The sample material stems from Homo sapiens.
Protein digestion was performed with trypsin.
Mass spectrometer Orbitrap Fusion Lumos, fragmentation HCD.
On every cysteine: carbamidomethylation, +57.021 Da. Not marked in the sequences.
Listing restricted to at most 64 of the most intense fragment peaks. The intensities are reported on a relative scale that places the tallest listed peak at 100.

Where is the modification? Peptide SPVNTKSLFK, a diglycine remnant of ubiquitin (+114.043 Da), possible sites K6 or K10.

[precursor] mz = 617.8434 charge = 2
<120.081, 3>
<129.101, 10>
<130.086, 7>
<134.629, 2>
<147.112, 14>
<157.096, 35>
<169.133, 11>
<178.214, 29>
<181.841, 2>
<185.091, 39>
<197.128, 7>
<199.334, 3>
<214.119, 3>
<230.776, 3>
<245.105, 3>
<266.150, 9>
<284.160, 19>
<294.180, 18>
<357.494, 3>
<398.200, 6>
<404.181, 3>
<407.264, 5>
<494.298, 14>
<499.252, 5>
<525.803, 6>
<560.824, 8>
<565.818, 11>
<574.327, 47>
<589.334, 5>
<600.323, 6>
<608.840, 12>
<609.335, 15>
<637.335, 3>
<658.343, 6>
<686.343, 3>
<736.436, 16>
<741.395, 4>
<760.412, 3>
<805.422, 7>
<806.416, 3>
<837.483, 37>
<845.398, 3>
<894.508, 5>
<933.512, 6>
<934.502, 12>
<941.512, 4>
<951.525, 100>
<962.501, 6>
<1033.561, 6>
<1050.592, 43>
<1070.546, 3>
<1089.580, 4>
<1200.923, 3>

The modification is on K6: SPVNTK[+114.0429]SLFK. The assignment to K6 agrees with y1 at 147.112, y2 at 294.180 and y4 at 494.298, while the assignment to K10 does not.

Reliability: confident
Fragment matches:
* 951.525 = y7
* 574.327 = y9++
* 1050.592 = y8
* 185.091 = b2
* 837.483 = y6
* 157.096 = a2
* 284.160 = b3
* 294.180 = y2
* 736.436 = y5
* 609.335 = precursor-NH3++
* 147.112 = y1
* 494.298 = y4
* 608.840 = precursor-H2O++
* 934.502 = y7-NH3
* 565.818 = y9-NH3++
* 169.133 = int. PV-CO
* 129.101 = y1-H2O
* 266.150 = b3-H2O
* 130.086 = y1-NH3
* 197.128 = int. PV
* 525.803 = y8++
* 398.200 = b4
* 933.512 = y7-H2O
* 1033.561 = y8-NH3
* 407.264 = y3
* 499.252 = b5
* 741.395 = b6
* 941.512 = b8
* 120.081 = F immonium
* 214.119 = int. VN